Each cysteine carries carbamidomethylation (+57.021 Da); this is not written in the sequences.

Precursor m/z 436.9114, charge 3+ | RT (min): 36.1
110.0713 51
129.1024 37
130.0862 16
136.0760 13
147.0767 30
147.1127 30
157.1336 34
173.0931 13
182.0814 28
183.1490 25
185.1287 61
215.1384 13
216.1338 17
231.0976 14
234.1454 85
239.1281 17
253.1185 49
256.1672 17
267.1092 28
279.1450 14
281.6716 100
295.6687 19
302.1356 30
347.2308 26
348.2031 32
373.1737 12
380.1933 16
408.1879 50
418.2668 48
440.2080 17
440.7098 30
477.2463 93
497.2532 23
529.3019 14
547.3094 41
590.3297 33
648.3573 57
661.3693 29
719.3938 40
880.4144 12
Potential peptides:
  PIHEIATEAISK (confidence 95%)
Mods: none
Chemical formula: C58H97N15O19
Monoisotopic mass: 1307.7085 Da
Cleavages seen: 9 of 11
Order taken from the database: P1-H3
Annotated peaks: 147.1127 [y(1)], 234.1454 [y(2)], 347.2308 [y(3)], 418.2668 [y(4)], 547.3094 [y(5)], 648.3573 [y(6)], 719.3938 [y(7)], 348.2031 [b(3)], 477.2463 [b(4)], 239.1281 [b(4) 2+], 590.3297 [b(5)], 295.6687 [b(5) 2+], 661.3693 [b(6)], 129.1024 [y(1)-H2O], 130.0862 [y(1)-NH3], 216.1338 [y(2)-H2O], 529.3019 [y(5)-H2O], 183.1490 [a(2)], 157.1336 [internal-IA-CO], 173.0931 [internal-AT], 185.1287 [internal-IA], 231.0976 [internal-TE], 267.1092 [internal-HE], 302.1356 [internal-ATE], 373.1737 [internal-ATEA], 380.1933 [internal-IHE], 110.0713 [immonium H]

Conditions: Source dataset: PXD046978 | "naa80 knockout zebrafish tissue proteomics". Origin (species): Danio rerio. Recorded for this sample: material: gut; genotype: wild type. The digestion used trypsin. Mass spectrometer: Orbitrap Exploris 480. Fragmentation method: HCD.